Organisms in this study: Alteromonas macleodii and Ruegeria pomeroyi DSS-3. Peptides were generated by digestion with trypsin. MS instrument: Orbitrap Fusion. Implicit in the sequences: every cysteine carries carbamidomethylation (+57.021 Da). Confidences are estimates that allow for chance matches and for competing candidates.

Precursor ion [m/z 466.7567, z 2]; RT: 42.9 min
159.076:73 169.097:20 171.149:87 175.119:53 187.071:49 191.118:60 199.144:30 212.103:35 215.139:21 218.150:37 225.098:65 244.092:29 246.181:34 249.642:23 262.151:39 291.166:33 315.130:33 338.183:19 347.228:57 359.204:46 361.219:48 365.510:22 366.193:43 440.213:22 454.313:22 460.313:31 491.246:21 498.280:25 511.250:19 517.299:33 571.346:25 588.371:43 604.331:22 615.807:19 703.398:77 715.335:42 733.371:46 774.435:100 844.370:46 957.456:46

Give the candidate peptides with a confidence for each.
GTADQLTVK (confidence 0.99)

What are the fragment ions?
{"b2": 159.076, "b3-H2O": 212.103, "y2": 246.181, "internal-ADQ": 315.130, "y3": 347.228, "y4": 460.313, "y5-NH3": 571.346, "y5": 588.371, "y6": 703.398, "y7": 774.435}
Probable co-eluting peptide: AFSHLEGCHVSR [z=3] - y1 175.119, y2 262.151, y3 361.219, y4 498.280, y6 715.335, y7 844.370, y8 957.456